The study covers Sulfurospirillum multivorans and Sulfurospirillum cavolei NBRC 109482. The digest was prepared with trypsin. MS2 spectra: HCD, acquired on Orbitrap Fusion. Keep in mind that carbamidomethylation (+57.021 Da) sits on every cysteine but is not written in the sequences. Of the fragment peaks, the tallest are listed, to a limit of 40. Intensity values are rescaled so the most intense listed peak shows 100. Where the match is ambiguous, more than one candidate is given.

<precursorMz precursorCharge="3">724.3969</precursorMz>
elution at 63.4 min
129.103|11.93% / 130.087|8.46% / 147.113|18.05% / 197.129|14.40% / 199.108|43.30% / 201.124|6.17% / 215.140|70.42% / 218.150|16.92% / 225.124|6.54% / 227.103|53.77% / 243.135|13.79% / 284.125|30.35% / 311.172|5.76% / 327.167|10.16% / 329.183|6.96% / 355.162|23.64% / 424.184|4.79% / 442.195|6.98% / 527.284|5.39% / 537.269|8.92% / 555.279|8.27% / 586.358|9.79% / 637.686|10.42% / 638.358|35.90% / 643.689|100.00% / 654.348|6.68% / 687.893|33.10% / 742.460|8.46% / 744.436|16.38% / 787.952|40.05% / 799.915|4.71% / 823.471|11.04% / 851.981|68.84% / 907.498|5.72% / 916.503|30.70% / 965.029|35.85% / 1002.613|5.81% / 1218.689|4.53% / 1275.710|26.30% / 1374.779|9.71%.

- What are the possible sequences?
  ELPEGASLVGSEFIRPSALAK
Certainty: 99%

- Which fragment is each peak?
  - 129.103: y1-H2O
- 130.087: y1-NH3
- 147.113: y1
- 199.108: internal PE-CO
- 201.124: y2-NH3
- 215.140: a2
- 218.150: y2
- 225.124: b2-H2O
- 227.103: internal PE
- 243.135: b2
- 284.125: internal PEG
- 329.183: internal GASL
- 355.162: internal PEGA
- 442.195: internal PEGAS
- 555.279: internal PEGASL
- 586.358: y6
- 638.358: y12++
- 643.689: y19+++
- 687.893: y13++
- 742.460: y7
- 744.436: y14++
- 787.952: y15++
- 823.471: y16++
- 851.981: y17++
- 907.498: y18-H2O++
- 916.503: y18++
- 965.029: y19++
- 1002.613: y9
- 1218.689: y11
- 1275.710: y12
- 1374.779: y13